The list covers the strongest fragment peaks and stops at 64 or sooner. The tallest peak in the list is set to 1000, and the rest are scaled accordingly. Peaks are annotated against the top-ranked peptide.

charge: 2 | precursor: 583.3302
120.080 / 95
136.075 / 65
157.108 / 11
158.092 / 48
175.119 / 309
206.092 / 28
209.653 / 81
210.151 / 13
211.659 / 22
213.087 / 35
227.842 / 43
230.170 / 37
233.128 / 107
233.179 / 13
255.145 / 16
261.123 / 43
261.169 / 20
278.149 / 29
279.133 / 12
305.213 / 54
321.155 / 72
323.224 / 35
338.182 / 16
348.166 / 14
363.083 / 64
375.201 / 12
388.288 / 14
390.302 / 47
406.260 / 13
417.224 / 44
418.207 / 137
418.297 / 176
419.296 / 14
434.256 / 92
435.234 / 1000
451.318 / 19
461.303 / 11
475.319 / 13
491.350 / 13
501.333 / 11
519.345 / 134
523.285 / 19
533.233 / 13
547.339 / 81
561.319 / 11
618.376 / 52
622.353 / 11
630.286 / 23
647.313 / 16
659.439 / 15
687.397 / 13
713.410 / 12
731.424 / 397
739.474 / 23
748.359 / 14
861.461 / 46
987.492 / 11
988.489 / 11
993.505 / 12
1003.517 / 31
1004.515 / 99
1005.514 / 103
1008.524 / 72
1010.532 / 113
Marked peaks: {"175.119": "y1", "338.182": "y2", "435.234": "y3", "647.313": "y5", "748.359": "y6", "418.297": "b1", "519.345": "b2", "731.424": "b4", "157.108": "y1-18", "158.092": "y1-17", "321.155": "y2-17", "417.224": "y3-18", "418.207": "y3-17", "533.233": "y4-17", "630.286": "y5-17", "501.333": "b2-18", "713.410": "b4-18", "390.302": "a1", "491.350": "a2", "213.087": "int PD", "233.128": "int PY-28", "261.123": "int PY", "136.075": "imm. Y", "305.213": "intact tag"}
Call: (tmtpro)-LTPDPYR (confidence 98%)
Mass error: -0.4 ppm
Species: Homo sapiens
Measured neutral mass: 1164.646 Da

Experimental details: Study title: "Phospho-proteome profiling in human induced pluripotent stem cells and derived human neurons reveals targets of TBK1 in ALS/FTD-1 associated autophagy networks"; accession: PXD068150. The sample was taken from Homo sapiens. Sample conditions: method: TMTpro 18-plex, Orbitrap HCD MS2. Proteins were digested with trypsin. Fragmentation | HCD.